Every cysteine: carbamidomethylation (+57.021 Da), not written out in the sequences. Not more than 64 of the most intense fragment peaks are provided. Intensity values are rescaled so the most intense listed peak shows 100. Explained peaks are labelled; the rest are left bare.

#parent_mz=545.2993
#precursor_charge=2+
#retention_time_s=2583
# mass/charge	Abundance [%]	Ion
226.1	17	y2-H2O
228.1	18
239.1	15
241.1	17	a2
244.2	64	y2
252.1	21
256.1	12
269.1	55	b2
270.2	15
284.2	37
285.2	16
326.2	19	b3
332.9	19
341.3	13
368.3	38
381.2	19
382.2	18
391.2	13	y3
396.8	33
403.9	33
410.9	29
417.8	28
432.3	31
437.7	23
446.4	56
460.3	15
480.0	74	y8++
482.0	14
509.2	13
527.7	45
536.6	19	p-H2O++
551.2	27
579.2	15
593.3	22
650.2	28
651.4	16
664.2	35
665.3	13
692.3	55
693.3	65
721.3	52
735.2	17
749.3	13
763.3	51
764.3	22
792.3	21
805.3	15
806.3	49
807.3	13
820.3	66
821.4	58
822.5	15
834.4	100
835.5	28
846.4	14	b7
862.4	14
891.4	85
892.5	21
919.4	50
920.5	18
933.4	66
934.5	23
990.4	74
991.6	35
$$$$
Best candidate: MHGIIFFPK (99%)
Modifications: none | Elemental formula: C54H80N12O10S | Calculated mass: 1088.5841 Da | Backbone bonds with an ion: 5 of 8 | Protein: Phenolic acid decarboxylase PadC (padC, O07006) | Observed mass: 1088.584 Da | Stretches of unproven order: I4-F6, P8-K9

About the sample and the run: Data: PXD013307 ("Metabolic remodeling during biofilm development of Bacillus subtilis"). The sample originates from Bacillus subtilis subsp. subtilis NCIB 3610 = ATCC 6051 = DSM 10. Sample details: strain: NCIB 3610; material: pellicle biofilm cells; time: 28 h. Digestion protease: trypsin. Fragmentation was carried out by HCD. Low-resolution MS/MS; allow 0.5 m/z on fragment masses.